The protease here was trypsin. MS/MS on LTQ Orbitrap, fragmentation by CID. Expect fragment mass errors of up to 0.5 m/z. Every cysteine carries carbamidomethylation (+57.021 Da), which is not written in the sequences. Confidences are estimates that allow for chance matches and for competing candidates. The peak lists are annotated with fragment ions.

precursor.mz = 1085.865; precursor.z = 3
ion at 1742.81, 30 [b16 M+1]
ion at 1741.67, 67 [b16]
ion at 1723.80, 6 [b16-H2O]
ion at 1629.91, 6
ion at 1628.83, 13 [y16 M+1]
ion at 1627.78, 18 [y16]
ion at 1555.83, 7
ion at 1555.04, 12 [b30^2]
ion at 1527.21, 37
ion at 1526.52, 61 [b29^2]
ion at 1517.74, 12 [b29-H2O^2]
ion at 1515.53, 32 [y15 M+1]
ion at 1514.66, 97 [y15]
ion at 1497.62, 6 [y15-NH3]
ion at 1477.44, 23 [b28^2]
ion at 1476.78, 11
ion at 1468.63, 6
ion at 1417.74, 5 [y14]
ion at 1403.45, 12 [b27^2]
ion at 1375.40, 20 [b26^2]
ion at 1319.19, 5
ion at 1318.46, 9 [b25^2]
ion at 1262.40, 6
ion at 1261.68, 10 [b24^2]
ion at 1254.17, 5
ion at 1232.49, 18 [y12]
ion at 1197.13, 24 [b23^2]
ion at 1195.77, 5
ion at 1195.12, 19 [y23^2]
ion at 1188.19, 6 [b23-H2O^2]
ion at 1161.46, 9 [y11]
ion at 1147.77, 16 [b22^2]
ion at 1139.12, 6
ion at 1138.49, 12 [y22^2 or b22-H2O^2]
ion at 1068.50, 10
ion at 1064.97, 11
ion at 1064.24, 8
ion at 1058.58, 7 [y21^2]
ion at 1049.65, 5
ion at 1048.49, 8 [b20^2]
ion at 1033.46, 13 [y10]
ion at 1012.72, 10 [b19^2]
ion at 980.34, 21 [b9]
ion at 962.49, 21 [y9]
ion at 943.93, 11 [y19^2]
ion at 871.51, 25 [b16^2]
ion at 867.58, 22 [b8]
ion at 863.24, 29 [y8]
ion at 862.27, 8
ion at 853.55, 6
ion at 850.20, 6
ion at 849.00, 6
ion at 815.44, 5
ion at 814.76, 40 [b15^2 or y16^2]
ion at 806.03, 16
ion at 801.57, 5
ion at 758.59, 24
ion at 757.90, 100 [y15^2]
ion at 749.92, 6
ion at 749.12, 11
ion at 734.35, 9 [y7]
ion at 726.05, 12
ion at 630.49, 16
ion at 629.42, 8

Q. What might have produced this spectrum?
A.
  THTDIDAIICNDSTALPGQAQAVENLGM[Oxidation]VGK - confident, 99%

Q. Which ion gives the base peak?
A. m/z 757.90 is due to y15^2, that is, the last 15 residues (PGQAQAVENLGMVGK), charge 2+.